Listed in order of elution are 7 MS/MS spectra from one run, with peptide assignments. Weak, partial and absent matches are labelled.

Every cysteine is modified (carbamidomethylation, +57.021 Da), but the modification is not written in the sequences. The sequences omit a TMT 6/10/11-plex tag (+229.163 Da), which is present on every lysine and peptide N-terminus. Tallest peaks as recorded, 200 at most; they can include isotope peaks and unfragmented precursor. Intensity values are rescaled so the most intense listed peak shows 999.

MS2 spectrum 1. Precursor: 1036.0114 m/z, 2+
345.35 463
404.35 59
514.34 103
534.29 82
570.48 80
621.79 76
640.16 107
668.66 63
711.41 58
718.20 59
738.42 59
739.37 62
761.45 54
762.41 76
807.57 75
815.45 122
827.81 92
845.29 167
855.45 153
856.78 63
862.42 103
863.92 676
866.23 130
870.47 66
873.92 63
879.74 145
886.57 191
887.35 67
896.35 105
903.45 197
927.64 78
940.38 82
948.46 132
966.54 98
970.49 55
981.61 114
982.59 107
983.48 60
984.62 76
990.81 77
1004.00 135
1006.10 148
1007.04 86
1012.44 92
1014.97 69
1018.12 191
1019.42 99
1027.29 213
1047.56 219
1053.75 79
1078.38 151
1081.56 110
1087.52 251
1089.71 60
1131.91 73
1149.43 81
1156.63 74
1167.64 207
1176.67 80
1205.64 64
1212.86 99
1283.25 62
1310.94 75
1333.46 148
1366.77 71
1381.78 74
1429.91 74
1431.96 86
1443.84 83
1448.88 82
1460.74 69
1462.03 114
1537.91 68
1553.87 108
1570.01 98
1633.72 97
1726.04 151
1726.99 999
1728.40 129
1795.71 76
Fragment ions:
ion	m/z
b1	345.35
y10	1087.52
b11	1167.64
y8	903.45
b7-H2O	807.57
y11-H2O	1156.63
y15	1460.74
b6	738.42
y3-H2O	404.35
Ranked matches: {"DPPAGASASPSPPLSSCSR via the M+1 peak": "highly likely"}
Matched intensity: 15%
Protein: Polycystin-2 (Pkd2, O35245)
Organism: Mus musculus
Neutral mass: 2070.008 Da (M+1 peak)

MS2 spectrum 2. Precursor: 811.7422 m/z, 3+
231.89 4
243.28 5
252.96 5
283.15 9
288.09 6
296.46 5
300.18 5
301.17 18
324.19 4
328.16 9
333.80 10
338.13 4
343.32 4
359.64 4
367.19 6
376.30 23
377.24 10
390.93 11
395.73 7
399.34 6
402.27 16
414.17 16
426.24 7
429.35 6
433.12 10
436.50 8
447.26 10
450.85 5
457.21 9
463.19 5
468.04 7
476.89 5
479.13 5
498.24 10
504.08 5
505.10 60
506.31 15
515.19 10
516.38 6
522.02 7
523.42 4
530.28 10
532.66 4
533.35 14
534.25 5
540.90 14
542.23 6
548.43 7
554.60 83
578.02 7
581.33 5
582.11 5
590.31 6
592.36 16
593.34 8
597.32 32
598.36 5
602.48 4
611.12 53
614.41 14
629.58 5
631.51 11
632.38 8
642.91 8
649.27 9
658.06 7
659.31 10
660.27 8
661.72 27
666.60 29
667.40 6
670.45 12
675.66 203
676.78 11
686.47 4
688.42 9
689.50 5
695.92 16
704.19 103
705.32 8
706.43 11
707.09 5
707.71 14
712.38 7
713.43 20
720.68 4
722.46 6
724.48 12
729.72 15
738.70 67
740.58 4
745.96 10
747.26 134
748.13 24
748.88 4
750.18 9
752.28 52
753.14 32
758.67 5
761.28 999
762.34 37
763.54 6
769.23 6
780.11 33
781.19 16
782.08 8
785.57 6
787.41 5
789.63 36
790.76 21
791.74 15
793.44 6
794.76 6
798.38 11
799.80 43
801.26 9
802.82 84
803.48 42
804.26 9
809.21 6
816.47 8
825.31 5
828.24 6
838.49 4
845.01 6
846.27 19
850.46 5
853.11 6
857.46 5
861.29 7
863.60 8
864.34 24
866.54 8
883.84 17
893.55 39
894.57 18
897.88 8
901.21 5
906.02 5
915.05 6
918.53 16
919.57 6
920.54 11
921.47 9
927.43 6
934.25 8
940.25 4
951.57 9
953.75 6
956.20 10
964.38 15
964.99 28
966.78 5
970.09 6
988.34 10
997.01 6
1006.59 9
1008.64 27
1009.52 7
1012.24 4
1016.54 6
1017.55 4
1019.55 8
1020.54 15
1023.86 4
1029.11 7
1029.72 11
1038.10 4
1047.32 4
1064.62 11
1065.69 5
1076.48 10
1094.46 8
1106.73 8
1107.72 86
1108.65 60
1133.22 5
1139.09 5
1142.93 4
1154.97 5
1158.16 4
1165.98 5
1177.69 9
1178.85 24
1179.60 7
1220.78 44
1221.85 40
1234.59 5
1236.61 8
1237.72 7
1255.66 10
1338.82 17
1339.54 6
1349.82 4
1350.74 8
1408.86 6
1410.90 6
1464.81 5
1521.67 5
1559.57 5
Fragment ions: nothing assigned
Ranked matches: not identified
Neutral mass: 2432.205 Da

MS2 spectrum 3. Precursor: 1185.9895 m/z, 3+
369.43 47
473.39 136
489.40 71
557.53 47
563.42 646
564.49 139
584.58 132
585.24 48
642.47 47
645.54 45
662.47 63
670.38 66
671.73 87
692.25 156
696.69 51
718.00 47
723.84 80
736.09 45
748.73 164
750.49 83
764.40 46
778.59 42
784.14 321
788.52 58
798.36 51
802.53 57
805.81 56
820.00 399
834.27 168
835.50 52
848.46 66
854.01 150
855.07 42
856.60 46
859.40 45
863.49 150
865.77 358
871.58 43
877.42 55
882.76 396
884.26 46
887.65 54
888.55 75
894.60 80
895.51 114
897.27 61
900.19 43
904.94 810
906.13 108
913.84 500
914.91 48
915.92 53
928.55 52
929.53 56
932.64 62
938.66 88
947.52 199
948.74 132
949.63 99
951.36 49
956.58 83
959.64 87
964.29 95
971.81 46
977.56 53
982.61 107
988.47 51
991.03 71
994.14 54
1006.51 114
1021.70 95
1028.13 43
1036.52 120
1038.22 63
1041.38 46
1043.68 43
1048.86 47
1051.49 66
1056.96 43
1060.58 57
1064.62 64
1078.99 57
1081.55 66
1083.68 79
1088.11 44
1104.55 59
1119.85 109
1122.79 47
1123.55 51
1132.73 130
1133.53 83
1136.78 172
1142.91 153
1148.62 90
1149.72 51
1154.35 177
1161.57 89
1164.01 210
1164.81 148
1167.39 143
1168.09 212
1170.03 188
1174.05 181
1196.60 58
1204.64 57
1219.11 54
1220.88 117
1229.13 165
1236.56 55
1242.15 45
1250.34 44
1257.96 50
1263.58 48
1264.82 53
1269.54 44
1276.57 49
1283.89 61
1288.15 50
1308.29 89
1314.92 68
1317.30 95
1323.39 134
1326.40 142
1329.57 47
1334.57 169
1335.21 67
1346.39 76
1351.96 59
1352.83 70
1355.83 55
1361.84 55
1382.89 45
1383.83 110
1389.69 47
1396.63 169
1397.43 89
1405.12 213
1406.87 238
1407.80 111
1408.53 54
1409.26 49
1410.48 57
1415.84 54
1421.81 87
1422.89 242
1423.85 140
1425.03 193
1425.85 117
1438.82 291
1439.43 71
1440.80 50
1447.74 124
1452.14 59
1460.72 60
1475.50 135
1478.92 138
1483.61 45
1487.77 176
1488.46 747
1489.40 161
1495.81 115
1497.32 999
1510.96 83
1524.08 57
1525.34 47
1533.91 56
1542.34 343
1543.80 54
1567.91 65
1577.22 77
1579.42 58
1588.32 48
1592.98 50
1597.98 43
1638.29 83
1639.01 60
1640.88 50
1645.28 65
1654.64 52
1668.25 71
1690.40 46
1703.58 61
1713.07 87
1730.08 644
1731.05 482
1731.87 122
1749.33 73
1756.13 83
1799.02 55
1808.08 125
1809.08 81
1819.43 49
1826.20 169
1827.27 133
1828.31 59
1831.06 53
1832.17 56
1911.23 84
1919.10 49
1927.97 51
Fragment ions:
ion	m/z
b27 2+	1497.32
y5	563.42
y17	1730.08
b15 2+	913.84
y17 isotope	1731.05
y17 2+	865.77
y29 2+	1542.34
b12 2+	784.14
b20 2+	1168.09
b27-H2O 2+	1487.77
y27 2+	1334.57
b25 2+	1396.63
b15	1826.20
b11 2+	748.73
b10 2+	692.25
y5 isotope	564.49
y14 or b11-NH3	1478.92
b3	473.39
b15 isotope	1827.27
b15-H2O	1808.08
b26 2+	1447.74
y12	1220.88
b11	1495.81
y10	1006.51
y11	1119.85
y19 2+	959.64
a6	956.58
b15-H2O isotope	1809.08
b7	1081.55
y6	662.47
y18 isotope	1832.17
y18	1831.06
b10	1382.89
Ranked matches: {"GADGKPPSLTLAASTPGPEETLTAATVPPPPR via the M+1 peak": "almost certain"}
Matched intensity: 32%
Protein: Protein PRRC2A (Prrc2a, Q7TSC1)
Organism: Mus musculus
Neutral mass: 3554.947 Da (M+1 peak)

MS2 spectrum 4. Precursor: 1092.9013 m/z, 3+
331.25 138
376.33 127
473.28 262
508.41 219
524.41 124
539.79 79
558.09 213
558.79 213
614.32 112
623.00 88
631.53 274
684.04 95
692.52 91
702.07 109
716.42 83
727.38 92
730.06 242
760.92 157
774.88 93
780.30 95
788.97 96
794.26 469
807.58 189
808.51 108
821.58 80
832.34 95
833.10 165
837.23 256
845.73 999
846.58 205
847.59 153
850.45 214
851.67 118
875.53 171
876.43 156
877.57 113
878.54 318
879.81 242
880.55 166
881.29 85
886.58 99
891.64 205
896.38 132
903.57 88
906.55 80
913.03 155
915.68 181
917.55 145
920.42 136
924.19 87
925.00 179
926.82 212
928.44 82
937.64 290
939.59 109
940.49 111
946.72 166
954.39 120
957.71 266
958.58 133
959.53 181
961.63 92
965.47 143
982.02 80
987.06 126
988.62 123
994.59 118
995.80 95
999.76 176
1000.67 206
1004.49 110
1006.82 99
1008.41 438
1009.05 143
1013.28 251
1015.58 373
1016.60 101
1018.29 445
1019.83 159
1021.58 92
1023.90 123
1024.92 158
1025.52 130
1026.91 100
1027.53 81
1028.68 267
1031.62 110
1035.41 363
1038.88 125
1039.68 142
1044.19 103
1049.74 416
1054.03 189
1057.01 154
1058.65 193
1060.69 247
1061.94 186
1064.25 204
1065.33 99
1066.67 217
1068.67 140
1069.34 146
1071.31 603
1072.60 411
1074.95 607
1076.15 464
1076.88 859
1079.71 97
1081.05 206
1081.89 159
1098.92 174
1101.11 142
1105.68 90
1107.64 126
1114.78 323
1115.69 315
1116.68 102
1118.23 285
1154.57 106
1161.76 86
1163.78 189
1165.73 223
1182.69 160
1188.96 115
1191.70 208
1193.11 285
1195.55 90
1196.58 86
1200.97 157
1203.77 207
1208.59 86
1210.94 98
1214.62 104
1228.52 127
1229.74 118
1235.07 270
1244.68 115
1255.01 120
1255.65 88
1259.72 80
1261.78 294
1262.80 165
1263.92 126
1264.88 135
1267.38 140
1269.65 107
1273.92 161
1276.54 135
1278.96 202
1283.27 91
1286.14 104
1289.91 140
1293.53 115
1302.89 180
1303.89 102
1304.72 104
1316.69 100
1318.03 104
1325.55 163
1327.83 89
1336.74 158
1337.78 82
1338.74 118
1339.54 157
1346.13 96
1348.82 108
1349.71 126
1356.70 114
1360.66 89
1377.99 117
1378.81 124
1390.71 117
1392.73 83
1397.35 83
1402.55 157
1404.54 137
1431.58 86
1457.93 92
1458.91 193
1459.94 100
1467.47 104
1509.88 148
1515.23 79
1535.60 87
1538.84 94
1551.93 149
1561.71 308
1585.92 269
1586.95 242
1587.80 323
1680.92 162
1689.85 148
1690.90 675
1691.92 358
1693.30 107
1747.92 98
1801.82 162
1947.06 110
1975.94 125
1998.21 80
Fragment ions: nothing assigned
Ranked matches: unassigned
Neutral mass: 3275.682 Da

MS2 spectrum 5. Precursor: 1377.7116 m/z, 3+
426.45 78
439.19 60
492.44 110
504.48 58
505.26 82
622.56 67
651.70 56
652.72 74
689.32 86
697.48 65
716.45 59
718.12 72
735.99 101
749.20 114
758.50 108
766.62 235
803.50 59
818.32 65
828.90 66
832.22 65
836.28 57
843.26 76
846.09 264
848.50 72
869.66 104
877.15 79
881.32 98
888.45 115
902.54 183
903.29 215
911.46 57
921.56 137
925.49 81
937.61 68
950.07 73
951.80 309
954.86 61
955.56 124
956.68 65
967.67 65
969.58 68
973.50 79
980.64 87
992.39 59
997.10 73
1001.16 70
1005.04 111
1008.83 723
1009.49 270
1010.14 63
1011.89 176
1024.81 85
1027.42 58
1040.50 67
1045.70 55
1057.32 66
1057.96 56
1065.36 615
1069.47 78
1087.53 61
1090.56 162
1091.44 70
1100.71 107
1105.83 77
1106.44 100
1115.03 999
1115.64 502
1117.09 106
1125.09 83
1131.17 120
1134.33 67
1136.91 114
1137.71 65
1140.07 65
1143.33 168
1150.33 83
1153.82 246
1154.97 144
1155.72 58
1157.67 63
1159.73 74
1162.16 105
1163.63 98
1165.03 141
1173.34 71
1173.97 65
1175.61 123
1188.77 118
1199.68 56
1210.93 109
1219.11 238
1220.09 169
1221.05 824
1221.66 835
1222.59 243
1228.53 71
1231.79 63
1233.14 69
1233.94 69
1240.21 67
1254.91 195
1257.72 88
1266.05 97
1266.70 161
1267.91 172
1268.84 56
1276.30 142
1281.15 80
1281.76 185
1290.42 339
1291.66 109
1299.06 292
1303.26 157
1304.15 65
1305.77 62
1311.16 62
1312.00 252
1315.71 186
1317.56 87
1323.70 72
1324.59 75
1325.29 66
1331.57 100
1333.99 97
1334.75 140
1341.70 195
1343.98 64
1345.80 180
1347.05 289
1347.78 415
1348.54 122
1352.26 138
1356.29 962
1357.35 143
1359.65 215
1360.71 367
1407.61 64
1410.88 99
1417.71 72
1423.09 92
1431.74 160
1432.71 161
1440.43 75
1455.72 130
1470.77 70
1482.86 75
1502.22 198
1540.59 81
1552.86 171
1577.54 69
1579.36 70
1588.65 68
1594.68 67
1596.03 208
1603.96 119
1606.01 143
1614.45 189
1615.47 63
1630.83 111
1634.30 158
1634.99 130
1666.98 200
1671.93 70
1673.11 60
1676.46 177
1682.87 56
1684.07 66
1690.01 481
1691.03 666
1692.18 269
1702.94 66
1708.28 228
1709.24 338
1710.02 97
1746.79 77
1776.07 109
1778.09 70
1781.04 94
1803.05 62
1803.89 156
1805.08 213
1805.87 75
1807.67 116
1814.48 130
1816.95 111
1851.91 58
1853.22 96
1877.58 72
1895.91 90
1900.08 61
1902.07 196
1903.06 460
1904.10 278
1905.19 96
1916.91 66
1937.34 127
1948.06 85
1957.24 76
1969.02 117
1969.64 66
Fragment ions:
ion	m/z
b18 2+ or y17 2+	1115.03
b20 2+	1221.05
b16 2+	1008.83
b13	1691.03
b17 2+	1065.36
y12	1690.01
b13 isotope	1692.18
y8	1153.82
y4	766.62
y13	1805.08
y14	1902.07
b25 2+	1552.86
y9	1266.70
b14	1803.89
y8 isotope	1154.97
b11 2+	735.99
b31 2+	1877.58
b11	1470.77
b26 2+	1588.65
y2	504.48
y16 2+	1057.96
Ranked matches: {"NRPGYGTGYFQYGLPDLVPDPYYIQASTYVQK via the M+2 peak": "highly likely"}
Matched intensity: 22%
Protein: Protein-lysine 6-oxidase (Lox, P28301)
Organism: Mus musculus
Neutral mass: 4130.113 Da (M+2 peak)

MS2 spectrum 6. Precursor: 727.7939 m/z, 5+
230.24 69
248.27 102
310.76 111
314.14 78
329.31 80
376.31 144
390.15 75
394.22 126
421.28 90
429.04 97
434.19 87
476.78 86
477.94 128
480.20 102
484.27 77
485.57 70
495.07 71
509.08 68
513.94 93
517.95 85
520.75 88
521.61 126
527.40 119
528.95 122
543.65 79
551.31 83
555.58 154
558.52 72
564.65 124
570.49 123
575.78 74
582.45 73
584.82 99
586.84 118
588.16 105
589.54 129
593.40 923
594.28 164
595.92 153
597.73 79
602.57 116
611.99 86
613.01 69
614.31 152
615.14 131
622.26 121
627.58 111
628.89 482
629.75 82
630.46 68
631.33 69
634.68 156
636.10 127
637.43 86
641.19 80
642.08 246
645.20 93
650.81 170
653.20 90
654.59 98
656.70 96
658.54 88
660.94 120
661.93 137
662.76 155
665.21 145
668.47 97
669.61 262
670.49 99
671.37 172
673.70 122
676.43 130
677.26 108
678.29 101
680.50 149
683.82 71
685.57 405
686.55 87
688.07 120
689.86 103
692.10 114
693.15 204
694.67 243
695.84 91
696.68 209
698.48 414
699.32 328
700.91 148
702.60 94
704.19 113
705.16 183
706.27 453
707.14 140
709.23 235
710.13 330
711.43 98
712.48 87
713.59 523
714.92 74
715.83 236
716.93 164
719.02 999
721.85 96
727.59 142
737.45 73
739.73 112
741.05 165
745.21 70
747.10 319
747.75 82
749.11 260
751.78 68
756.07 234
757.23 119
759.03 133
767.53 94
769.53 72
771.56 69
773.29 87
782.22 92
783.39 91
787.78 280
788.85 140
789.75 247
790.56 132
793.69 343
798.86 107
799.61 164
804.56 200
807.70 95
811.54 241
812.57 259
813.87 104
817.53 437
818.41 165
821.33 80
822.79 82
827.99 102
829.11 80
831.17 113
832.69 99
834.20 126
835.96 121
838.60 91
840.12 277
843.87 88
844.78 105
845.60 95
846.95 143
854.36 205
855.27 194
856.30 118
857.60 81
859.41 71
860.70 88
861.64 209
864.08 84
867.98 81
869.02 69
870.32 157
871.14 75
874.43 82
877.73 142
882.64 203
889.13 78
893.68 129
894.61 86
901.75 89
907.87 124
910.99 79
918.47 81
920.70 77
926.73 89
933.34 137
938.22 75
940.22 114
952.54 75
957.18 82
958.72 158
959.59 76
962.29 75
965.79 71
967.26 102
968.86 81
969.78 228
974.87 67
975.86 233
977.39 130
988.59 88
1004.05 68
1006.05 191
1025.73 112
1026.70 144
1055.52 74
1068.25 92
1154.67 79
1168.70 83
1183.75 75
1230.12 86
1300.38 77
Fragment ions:
ion	m/z
y8 2+	593.40
y18 3+	713.59
y9 2+	628.89
b11 2+	698.48
y10 2+	685.57
y19 3+	747.10
y1	376.31
b3	570.49
b16 2+	940.22
b9	1168.70
b1	329.31
Ranked matches: {"VIQLGTLVDNLTVDPATGDILAGCHPNPM(ox)K via the M+1 peak": "highly likely"}
Matched intensity: 13%
Protein: Serum paraoxonase/lactonase 3 (Pon3, Q62087)
Organism: Mus musculus
Neutral mass: 3633.933 Da (M+1 peak)

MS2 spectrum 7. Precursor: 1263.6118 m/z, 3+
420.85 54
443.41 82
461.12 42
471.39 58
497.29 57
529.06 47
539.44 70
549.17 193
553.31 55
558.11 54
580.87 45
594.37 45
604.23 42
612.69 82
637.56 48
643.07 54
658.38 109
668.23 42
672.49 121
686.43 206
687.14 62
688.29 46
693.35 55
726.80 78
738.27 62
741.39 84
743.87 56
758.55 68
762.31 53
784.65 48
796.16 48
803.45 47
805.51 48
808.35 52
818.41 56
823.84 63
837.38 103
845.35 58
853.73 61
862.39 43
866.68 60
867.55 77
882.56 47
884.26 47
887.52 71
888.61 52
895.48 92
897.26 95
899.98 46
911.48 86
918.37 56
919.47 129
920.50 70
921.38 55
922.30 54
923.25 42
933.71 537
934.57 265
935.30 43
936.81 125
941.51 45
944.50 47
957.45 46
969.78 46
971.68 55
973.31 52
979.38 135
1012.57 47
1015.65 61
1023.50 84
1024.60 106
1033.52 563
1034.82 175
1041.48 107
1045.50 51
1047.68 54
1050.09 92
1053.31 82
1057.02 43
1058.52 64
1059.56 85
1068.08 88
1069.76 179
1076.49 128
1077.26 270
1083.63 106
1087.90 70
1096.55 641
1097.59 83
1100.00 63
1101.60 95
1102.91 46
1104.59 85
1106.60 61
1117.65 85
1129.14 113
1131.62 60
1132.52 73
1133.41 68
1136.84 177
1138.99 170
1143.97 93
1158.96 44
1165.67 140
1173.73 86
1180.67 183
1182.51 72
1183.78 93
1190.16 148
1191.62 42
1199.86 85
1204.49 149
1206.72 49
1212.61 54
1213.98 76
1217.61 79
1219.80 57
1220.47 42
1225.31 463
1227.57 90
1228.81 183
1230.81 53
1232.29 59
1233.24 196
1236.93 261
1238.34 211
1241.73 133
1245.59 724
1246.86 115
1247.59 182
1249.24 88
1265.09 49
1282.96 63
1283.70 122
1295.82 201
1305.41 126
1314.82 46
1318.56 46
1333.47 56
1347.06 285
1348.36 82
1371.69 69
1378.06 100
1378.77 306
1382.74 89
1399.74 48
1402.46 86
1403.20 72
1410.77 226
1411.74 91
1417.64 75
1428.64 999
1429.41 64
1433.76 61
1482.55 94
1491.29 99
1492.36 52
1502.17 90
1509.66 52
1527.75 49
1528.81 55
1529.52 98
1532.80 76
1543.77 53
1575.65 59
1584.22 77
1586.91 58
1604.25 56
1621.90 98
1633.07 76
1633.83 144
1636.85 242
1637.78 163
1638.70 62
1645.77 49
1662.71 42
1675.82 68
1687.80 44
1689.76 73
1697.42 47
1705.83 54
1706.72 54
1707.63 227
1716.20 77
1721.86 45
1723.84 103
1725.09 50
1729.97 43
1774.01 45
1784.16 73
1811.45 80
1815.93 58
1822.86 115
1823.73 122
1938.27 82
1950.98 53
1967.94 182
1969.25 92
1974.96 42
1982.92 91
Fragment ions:
ion	m/z
b22 2+	1428.64
y7	1096.55
b7 or y15 2+	1033.52
y6	933.71
y21 2+	1378.77
b21 2+	1347.06
y16 2+	1077.26
y6 isotope	934.57
b12	1636.85
b10	1410.77
y9 2+	686.43
b9	1295.82
b8	1180.67
y19 2+	1247.59
b15	1967.94
b17-H2O 2+	1069.76
b12 isotope	1637.78
y18 2+	1190.16
y11 or b26 2+	1633.83
y20 2+	1305.41
b4	658.38
b13	1723.84
b10 isotope	1411.74
a10	1382.74
y7 isotope	1097.59
y9	1371.69
b7-H2O	1015.65
b5	805.51
y3	594.37
Ranked matches: {"EIADFDIFDDPESPFSTFN(deam)FQYPNQAFK": "about even", "EIADFDIFDDPESPFSTFNFQ(deam)YPNQAFK": "less likely"}
Same sequence; the site is what is uncertain.
Neutral mass: 3787.814 Da

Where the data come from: The sample was taken from Mus musculus. Conditions of this sample: strain: NIH3T3; material: cell lysate; extract: biotinylated 20(S)-hydroxycholesterol probe pulldown; method: TMT10plex labelling, real-time search. Cleaved with trypsin. Note that fragmentation was by CID. MS2 resolution: low (0.5 m/z tolerance).